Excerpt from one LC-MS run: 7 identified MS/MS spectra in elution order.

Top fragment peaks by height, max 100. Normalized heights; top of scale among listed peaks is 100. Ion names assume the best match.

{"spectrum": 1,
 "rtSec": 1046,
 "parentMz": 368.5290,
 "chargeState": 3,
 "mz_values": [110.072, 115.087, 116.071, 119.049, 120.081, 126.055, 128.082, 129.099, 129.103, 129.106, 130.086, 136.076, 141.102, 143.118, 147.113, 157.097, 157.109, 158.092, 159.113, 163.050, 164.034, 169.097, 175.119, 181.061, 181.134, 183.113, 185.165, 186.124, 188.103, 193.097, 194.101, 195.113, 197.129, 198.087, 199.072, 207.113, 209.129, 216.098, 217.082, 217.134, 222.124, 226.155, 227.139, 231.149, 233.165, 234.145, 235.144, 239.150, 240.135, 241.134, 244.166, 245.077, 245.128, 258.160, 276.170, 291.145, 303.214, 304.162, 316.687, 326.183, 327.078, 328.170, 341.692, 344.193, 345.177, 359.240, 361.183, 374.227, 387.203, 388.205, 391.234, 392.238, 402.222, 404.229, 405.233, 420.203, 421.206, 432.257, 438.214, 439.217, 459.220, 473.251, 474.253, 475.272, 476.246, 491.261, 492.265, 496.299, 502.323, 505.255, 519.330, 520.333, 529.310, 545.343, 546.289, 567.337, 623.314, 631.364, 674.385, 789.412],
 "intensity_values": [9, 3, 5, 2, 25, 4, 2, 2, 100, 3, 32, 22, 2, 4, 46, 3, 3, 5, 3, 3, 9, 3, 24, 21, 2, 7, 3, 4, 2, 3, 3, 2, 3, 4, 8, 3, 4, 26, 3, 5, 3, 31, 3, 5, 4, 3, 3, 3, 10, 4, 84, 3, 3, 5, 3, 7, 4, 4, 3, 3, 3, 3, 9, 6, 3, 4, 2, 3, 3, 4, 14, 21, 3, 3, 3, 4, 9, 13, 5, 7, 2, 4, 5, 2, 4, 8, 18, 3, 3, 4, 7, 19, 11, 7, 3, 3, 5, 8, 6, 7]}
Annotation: 147.11 y1 +K, 303.21 y2 +R, 432.26 y3 +E, 545.34 y4 +L, 674.39 y5 +E, 789.41 y6 +D, 216.10 b2 +SQ, 129.10 y1-H2O, 130.09 y1-NH3, 198.09 b2-H2O, 199.07 b2-NH3, 188.10 a2
Call: SQVDELERK
Estimated confidence: 0.99

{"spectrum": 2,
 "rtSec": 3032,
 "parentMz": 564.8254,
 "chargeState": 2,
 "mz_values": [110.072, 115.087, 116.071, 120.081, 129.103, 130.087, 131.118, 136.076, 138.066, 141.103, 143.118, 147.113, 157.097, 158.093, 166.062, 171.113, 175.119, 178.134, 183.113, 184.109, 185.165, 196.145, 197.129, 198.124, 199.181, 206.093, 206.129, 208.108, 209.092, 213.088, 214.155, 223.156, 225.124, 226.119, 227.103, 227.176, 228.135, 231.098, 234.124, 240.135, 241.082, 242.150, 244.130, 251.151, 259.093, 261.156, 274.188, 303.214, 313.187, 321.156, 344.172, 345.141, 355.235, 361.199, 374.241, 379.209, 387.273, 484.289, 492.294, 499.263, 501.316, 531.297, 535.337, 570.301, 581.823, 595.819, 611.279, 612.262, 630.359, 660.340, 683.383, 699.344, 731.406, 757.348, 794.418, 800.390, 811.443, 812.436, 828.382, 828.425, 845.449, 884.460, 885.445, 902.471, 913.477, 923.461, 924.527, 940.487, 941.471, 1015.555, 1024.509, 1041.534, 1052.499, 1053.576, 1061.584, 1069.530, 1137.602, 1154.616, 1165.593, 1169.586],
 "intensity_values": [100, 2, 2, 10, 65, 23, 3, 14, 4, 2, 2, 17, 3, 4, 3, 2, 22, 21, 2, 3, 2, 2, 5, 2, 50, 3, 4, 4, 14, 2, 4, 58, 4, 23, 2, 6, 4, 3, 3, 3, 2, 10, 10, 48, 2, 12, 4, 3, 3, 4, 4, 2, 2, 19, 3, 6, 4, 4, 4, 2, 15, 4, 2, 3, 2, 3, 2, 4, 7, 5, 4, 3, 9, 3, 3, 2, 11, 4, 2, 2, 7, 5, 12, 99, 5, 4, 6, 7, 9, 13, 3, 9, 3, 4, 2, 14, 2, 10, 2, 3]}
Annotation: 175.12 y1 +R, 274.19 y2 +V, 387.27 y3 +L, 501.32 y4 +N, 630.36 y5 +E, 731.41 y6 +T, 845.45 y7 +N, 902.47 y8 +G, 1015.56 y9 +I, 227.18 b2 +II, 158.09 y1-NH3, 484.29 y4-NH3, 828.43 y7-NH3, 884.46 y8-H2O, 885.45 y8-NH3, 199.18 a2, 345.14 NTE internal
Call: IIGNTENLVR
Estimated confidence: 0.99

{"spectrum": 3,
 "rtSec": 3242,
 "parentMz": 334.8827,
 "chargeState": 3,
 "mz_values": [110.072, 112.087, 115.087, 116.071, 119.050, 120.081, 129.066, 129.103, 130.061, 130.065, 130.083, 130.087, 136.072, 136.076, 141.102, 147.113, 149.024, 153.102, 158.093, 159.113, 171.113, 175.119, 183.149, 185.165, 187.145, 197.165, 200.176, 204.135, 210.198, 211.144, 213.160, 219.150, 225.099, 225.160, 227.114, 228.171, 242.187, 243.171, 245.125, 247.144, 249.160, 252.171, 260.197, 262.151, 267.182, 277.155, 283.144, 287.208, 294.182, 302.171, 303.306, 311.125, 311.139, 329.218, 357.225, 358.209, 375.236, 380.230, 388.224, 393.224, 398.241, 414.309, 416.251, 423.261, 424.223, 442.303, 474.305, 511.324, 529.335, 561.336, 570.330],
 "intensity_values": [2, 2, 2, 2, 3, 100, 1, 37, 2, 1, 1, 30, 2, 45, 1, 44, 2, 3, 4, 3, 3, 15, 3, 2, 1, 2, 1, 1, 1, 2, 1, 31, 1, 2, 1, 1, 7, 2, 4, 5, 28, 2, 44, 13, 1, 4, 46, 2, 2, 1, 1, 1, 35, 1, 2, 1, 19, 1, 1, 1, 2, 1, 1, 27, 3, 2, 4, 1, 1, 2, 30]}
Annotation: 175.12 y1 +R, 262.15 y2 +S, 375.24 y3 +L, 474.31 y4 +V, 561.34 y5 +S, 228.17 b2 +KV, 329.22 b3 +T, 442.30 b4 +L, 529.34 b5 +S, 158.09 y1-NH3, 245.13 y2-NH3, 357.23 y3-H2O, 358.21 y3-NH3, 211.14 b2-NH3, 511.32 b5-H2O, 200.18 a2, 414.31 a4, 112.09 imm. R-NH3
Call: KVTLSVLSR
Estimated confidence: 0.90

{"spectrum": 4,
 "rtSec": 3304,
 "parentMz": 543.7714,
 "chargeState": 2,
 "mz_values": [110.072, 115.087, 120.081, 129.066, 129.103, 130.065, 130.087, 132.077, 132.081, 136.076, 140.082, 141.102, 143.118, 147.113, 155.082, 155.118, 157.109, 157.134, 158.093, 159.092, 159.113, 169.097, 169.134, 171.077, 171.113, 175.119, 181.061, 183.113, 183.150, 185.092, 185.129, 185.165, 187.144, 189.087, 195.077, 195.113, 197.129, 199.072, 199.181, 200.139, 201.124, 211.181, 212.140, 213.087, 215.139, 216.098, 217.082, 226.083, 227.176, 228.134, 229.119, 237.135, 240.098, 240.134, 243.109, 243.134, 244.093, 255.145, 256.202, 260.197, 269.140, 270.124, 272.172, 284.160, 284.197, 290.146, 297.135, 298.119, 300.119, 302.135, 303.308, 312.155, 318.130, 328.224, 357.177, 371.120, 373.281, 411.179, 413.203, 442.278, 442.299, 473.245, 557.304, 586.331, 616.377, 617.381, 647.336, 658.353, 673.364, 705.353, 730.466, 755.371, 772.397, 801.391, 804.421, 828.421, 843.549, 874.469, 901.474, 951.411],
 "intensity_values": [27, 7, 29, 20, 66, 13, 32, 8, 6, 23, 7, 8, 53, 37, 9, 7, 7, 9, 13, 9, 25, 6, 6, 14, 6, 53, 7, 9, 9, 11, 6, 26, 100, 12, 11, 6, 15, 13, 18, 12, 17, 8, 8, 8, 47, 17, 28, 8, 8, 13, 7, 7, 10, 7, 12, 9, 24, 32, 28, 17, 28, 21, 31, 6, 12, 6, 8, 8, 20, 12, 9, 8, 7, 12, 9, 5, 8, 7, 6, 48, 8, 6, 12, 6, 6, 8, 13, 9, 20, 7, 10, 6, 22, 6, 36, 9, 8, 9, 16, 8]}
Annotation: 175.12 y1 +R, 272.17 y2 +P, 442.28 y4 +GL, 557.30 y5 +D, 658.35 y6 +T, 772.40 y7 +N, 157.11 y1-H2O, 158.09 y1-NH3, 255.15 y2-NH3, 755.37 y7-NH3, 297.14 b2-H2O, 298.12 b2-NH3, 411.18 b3-H2O, 159.09 imm. W
Call: QWNTDGLPR
Estimated confidence: 0.99

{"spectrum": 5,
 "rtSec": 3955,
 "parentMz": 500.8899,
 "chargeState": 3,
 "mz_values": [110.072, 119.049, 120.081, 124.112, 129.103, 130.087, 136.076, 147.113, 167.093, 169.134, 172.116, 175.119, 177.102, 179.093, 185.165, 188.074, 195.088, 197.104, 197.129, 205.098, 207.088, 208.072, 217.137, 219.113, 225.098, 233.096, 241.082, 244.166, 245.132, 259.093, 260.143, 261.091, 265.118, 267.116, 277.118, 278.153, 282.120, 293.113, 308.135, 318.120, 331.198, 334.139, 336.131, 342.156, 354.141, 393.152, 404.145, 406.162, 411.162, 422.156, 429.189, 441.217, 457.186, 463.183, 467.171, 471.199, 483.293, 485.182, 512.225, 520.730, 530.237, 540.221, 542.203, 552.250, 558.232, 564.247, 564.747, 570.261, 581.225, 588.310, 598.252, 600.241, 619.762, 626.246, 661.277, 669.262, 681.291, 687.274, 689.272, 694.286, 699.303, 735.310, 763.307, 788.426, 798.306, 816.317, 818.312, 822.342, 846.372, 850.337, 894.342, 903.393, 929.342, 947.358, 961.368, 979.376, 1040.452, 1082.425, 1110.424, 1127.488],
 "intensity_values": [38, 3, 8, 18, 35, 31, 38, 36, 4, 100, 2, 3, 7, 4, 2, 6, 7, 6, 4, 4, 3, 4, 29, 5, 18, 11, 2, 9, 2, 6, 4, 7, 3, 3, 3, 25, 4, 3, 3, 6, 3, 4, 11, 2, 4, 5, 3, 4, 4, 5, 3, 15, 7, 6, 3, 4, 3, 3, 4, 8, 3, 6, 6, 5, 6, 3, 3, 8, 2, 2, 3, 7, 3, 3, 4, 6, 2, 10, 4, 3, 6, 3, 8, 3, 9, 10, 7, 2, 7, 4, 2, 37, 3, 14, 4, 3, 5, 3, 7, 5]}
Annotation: 147.11 y1 +K, 278.15 y2 +M, 441.22 y3 +Y, 570.26 y4 +E, 699.30 y5 +E, 846.37 y6 +F, 903.39 y7 +G, 1040.45 y8 +H, 520.73 y8++, 1127.49 y9 +S, 564.25 y9++, 694.29 y11++ +ME, 245.13 b2 +LM, 129.10 y1-H2O, 130.09 y1-NH3, 260.14 y2-H2O, 552.25 y4-H2O, 277.12 y4-NH3++, 681.29 y5-H2O, 619.76 y10-H2O++, 217.14 a2, 282.12 SHG internal, 334.14 GFE internal, 336.13 ESH-H2O internal, 342.16 HGF internal, 354.14 ESH internal, 404.15 EEY-H2O internal, 406.16 FEE internal, 411.16 ESHG internal, 422.16 EEY internal, 429.19 SHGF internal, 463.18 GFEE internal, 471.20 HGFE internal, 485.18 MESH internal, 110.07 imm. H, 120.08 imm. F, 136.08 imm. Y, 564.75 y9++ isotope
Call: LMESHGFEEYMK
Estimated confidence: 0.99

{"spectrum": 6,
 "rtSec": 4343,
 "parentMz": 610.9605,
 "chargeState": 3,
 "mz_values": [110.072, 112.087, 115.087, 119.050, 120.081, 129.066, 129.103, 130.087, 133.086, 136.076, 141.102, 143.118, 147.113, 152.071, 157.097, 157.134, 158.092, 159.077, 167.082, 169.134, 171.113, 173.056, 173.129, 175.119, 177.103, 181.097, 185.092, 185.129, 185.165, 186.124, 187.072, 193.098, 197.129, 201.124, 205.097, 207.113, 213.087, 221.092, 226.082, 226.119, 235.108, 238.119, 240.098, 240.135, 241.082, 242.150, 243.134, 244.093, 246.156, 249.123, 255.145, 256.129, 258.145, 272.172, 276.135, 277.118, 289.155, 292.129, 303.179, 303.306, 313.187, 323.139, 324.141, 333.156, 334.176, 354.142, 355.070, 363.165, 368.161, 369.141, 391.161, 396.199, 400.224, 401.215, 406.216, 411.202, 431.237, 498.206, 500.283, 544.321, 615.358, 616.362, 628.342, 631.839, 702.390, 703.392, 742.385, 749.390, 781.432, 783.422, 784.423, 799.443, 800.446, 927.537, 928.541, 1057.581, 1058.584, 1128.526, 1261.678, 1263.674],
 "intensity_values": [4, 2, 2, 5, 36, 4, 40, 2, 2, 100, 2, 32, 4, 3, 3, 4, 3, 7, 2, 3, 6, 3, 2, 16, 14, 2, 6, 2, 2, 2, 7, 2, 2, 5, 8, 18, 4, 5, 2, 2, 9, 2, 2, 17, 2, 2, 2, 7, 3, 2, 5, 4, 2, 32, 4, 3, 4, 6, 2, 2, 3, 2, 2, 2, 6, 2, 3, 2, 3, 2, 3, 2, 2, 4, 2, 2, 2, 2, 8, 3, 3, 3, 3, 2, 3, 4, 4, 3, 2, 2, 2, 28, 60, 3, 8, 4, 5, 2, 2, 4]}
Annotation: 175.12 y1 +R, 272.17 y2 +P, 401.22 y3 +E, 500.28 y4 +V, 628.34 y5 +Q, 742.39 y6 +N, 1128.53 y9 +EEQ, 187.07 b2 +DA, 244.09 b3 +G, 391.16 b4 +F, 158.09 y1-NH3, 255.15 y2-NH3, 226.08 b3-H2O, 159.08 a2, 363.17 a4, 276.14 AGF internal, 313.19 QAL internal, 333.16 GFQ internal, 112.09 imm. R-NH3, 120.08 imm. F
Call: DAGFQALEEQNQVEPR
Estimated confidence: 0.99
Probably co-isolated: GIYAYGFEKPSAIQQR (3+), giving 171.11 b2, 303.18 y2, 334.18 b3, 431.24 y3, 544.32 y4, 615.36 y5, 702.39 y6, 799.44 y7, 927.54 y8

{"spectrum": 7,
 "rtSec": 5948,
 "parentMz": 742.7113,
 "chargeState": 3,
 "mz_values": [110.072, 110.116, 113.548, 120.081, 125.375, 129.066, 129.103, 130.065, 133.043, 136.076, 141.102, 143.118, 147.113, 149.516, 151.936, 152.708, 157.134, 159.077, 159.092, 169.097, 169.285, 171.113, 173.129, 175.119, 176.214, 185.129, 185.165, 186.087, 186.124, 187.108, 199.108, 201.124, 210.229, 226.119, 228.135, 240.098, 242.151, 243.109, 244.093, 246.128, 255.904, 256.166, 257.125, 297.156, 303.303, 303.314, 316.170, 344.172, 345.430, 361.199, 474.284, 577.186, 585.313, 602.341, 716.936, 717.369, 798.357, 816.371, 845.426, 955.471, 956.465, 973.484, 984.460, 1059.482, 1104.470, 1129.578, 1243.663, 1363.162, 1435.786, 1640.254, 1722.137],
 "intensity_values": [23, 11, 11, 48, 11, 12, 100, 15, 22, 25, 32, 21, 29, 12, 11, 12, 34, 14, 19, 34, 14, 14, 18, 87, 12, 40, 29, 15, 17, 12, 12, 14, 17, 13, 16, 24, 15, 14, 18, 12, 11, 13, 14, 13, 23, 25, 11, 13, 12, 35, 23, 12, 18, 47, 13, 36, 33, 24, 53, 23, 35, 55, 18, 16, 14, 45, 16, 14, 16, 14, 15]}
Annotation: 175.12 y1 +R, 361.20 y2 +W, 474.28 y3 +L, 602.34 y4 +Q, 717.37 y5 +D, 845.43 y6 +Q, 973.48 y7 +Q, 1129.58 y9 +GV, 185.13 b2 +AL, 256.17 b3 +A, 816.37 b9, 984.46 b11 +PA, 344.17 y2-NH3, 585.31 y4-NH3, 955.47 y7-H2O, 956.47 y7-NH3, 798.36 b9-H2O, 157.13 a2, 129.07 AG internal, 141.10 PA-CO internal, 143.12 LG-CO internal, 159.08 GT internal, 169.10 PA internal, 171.11 LG internal, 186.09 QG internal, 199.11 TP internal, 228.14 VQ internal, 242.15 QL internal, 244.09 QD internal, 257.13 QQ internal, 133.04 imm. C(cam), 159.09 imm. W
Call: ALAGGC[+57.0215]QGTPALGVQQDQLWR
Estimated confidence: 0.99

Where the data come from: The biological material was derived from Mus musculus. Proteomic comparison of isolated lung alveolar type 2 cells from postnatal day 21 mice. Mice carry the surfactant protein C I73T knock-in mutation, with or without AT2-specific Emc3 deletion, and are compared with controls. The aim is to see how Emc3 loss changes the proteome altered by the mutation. AT2 cells isolated, proteins extracted by MPLEx, reduced, alkylated, trypsin digested, C18 desalted; nanoLC (70 cm C18) on Q Exactive HF-X, data-dependent HCD, label-free. Experimental condition: strain: C57BL/6J; material: isolated lung alveolar type 2 cells; genotype: wild type (WT/CreERT). Enzyme used for proteolysis: trypsin. Note that fragmentation was by HCD.